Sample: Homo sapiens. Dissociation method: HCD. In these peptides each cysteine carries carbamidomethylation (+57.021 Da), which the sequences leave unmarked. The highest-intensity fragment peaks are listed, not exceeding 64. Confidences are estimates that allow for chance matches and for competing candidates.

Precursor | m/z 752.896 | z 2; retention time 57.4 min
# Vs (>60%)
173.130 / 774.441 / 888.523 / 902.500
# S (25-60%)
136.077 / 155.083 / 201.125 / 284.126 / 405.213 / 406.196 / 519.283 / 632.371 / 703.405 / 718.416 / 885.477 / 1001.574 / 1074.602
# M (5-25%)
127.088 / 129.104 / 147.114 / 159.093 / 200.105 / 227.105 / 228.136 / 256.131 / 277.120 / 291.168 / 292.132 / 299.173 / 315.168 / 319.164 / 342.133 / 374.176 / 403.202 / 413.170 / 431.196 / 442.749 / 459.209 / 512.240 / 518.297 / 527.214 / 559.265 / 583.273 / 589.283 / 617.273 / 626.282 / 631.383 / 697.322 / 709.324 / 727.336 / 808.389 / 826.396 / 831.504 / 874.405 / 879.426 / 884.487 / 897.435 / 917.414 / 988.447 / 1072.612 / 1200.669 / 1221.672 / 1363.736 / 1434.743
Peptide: GPEFWGLSLINSGK (99%)
Formula: C70H105N17O20; Matched intensity: 40%; Backbone bonds with an ion: 11 of 13; Neutral mass: 1503.777 Da
Ions assigned:
- 147.114: y1
- 291.168: y3
- 405.213: y4
- 518.297: y5
- 631.383: y6
- 718.416: y7
- 831.504: y8
- 888.523: y9
- 1074.602: y10
- 1221.672: y11
- 155.083: b2
- 284.126: b3
- 431.196: b4
- 617.273: b5
- 129.104: y1-18
- 127.088: a2
- 256.131: a3
- 403.202: a4
- 589.283: a5
- 315.168: internal INS
- 374.176: internal PEF
- 159.093: imm W